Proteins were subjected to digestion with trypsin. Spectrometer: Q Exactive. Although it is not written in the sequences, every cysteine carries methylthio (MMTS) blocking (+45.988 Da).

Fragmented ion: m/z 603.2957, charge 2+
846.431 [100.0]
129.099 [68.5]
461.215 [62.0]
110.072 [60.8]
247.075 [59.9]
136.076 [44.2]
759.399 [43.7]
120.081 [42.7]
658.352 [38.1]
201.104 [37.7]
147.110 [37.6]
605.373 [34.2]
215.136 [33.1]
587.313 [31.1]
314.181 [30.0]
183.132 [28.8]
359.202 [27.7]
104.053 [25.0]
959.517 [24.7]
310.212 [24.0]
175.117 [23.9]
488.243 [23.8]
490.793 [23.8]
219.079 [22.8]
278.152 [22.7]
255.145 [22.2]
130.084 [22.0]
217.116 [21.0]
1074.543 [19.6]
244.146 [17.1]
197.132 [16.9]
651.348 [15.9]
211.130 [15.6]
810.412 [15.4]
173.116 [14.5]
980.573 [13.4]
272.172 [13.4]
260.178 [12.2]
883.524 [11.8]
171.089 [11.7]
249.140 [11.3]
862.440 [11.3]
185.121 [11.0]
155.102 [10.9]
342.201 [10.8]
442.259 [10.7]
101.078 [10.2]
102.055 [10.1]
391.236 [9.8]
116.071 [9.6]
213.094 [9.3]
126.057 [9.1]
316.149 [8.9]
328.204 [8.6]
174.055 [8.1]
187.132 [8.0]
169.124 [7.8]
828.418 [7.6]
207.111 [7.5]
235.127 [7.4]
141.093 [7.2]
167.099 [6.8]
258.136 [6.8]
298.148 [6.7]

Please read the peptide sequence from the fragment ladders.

Charge 2+ and m/z 603.2957 put the neutral mass of the precursor at 1204.577 Da.

y ladder (C-terminus first), start = water + proton (19.018):
y1 175.117: +156.099 = R
y2 272.172: +97.055 = P
y3 359.202: +87.030 = S
y4 488.243: +129.041 = E
y5 587.313: +99.070 = V
y6 658.352: +71.039 = A
y7 759.399: +101.047 = T
y8 846.431: +87.032 = S
y9 959.517: +113.086 = L/I
y10 1074.543: +115.026 = D
From the last y ion to the intact peptide (MH+): 131.04 = M

MDISTAVESPR matches; calculated mass 1204.576 Da. The masses do not tell L from I, so that choice is not read from the ladders.

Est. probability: 0.99
Identified fragments:
y1: 175.117
y2: 272.172
y3: 359.202
y4: 488.243
y5: 587.313
y6: 658.352
y7: 759.399
y8: 846.431
y9: 959.517
y10: 1074.543
b2: 247.075
y2-NH3: 255.145
y8-H2O: 828.418
a2: 219.079
int(DIS): 316.149
imm. E: 102.055
imm. M: 104.053